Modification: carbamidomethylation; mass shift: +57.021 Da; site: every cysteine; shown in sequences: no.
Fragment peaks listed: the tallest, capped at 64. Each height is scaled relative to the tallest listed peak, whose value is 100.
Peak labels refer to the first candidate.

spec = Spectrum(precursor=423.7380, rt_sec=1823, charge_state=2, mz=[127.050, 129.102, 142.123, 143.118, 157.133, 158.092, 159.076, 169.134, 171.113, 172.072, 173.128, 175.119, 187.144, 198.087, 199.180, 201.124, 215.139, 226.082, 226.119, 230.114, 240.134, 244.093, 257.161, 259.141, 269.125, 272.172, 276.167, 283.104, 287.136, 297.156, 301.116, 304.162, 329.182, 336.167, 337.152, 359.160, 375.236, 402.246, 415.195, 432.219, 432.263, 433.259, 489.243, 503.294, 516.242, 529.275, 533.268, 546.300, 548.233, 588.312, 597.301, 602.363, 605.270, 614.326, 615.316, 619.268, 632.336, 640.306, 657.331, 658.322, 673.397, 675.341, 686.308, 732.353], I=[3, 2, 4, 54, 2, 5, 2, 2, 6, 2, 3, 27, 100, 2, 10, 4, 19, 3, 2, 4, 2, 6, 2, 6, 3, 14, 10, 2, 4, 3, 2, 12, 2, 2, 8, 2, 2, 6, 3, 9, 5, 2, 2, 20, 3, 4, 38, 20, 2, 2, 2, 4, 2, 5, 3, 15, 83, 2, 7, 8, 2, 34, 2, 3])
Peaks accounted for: 175.119 -> y1; 304.162 -> y2; 432.219 -> y4; 533.268 -> y5; 632.336 -> y6; 215.139 -> b2; 158.092 -> y1-NH3; 287.136 -> y2-NH3; 415.195 -> y4-NH3; 516.242 -> y5-NH3; 614.326 -> y6-H2O; 615.316 -> y6-NH3; 187.144 -> a2; 159.076 -> internal TG; 173.128 -> internal VT-CO; 201.124 -> internal VT; 230.114 -> internal TGA; 329.182 -> internal VTGA
Match: TIVTGAER
Reliability: very high
Alternative assignments: n/a
Elemental formula: C35H63N11O13
Protein's organism: Mycobacterium tuberculosis
Precursor neutral mass: 845.461 Da

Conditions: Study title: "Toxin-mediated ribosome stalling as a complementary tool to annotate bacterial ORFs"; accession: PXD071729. This one is from Mycobacterium tuberculosis H37Rv. Digestion was done with trypsin. Spectra from Orbitrap Eclipse.